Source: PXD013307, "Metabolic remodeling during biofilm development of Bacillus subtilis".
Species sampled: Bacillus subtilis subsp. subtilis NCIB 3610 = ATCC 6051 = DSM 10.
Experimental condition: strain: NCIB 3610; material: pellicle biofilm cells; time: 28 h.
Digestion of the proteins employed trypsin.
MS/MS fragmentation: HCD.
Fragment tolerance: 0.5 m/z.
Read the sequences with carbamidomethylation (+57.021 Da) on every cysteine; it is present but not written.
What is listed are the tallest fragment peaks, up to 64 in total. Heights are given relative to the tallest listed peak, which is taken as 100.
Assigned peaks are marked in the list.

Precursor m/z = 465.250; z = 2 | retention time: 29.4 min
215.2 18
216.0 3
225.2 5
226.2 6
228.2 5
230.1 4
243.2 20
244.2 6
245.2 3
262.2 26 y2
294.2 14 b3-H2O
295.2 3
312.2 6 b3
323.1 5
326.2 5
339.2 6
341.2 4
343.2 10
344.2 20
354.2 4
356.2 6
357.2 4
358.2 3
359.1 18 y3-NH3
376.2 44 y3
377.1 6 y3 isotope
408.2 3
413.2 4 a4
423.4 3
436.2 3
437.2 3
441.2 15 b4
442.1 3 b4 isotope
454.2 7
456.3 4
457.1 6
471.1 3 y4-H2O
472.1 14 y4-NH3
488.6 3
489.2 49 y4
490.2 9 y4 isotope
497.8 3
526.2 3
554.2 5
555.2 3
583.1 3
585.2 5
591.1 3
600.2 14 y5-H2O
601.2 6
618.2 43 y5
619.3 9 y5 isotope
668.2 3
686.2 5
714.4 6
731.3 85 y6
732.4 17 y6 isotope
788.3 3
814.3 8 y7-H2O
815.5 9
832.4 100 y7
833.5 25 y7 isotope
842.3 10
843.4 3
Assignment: PTLELNDK (prob. 0.99)
Modifications: none; Chemical formula: C40H68N10O15; Calculated mass: 928.4866 Da; Protein: Glutamine synthetase (glnA, P12425); Organism: Bacillus subtilis; Neutral mass: 928.485 Da